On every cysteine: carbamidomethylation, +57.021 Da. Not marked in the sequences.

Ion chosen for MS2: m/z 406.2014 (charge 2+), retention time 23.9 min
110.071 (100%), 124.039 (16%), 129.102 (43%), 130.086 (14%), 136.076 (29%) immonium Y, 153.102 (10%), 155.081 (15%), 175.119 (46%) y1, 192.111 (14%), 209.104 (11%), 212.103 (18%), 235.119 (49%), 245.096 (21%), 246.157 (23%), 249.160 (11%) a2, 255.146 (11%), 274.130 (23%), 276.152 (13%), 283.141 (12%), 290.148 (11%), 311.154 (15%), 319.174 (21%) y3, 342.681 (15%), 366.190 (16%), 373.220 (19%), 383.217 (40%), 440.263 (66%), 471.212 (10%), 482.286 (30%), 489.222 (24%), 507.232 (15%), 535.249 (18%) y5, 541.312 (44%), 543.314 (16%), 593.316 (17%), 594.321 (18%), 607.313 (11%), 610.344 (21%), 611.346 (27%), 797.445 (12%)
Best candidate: LYTDGSR
Assignment confidence: 85%
Modifications: none; Molecular formula: C34H54N10O13; Bond coverage: 3 of 6; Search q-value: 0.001; Neutral mass: 810.388 Da
Probable co-eluting peptide: HPGGASVQVHAR [z=3] - b2 235.119, y2 246.157, y3 383.217, y4 482.286, b6 507.232, y5 610.344

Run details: The sample comes from Mycobacterium tuberculosis H37Rv. Enzyme used for proteolysis: trypsin. Mass spectrometer used: Orbitrap Eclipse.